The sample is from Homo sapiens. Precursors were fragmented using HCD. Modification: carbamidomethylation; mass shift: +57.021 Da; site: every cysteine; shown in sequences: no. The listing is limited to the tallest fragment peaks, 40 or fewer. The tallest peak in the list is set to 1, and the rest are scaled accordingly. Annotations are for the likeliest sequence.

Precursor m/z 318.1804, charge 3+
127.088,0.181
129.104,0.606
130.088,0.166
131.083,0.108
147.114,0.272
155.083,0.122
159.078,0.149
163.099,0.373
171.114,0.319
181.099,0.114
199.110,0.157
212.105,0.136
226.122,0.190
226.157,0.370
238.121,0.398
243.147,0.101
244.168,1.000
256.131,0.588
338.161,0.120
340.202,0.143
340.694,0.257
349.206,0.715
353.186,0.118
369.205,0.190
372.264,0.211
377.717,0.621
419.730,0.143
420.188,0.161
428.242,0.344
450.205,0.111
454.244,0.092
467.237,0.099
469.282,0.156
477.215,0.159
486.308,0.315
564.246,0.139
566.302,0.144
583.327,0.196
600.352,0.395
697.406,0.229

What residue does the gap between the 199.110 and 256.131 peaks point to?
The gap is 57.021, which matches glycine (G), residue mass 57.021.

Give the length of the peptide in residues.
9 amino acid residues.

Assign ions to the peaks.
147.114 y1 +K, 244.168 y2 +P, 372.264 y3 +K, 486.308 y4 +N, 600.352 y5 +N, 697.406 y6 +P, 349.206 y6++, 377.717 y7++ +G, 428.242 y8++ +T, 199.110 b2 +PT, 256.131 b3 +G, 353.186 b4 +P, 129.104 y1-H2O, 130.088 y1-NH3, 226.157 y2-H2O, 469.282 y4-NH3, 583.327 y5-NH3, 340.694 y6-NH3++, 369.205 y7-NH3++, 419.730 y8-NH3++, 181.099 b2-H2O, 238.121 b3-H2O, 450.205 b5-NH3, 564.246 b6-NH3, 171.114 a2, 127.088 int GP-CO, 131.083 int TG-CO, 155.083 int GP, 159.078 int TG, 212.105 int PN, 243.147 int NK, 340.202 int NKP, 454.244 int PNNK

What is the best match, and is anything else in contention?
PTGPNNKPK
Probability: 0.99

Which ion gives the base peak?
The signal at m/z 244.168 corresponds to y2, namely the last 2 residues (PK), charge 1+.

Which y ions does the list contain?
y1, y2, y3, y4, y5, y6, y7 and y8.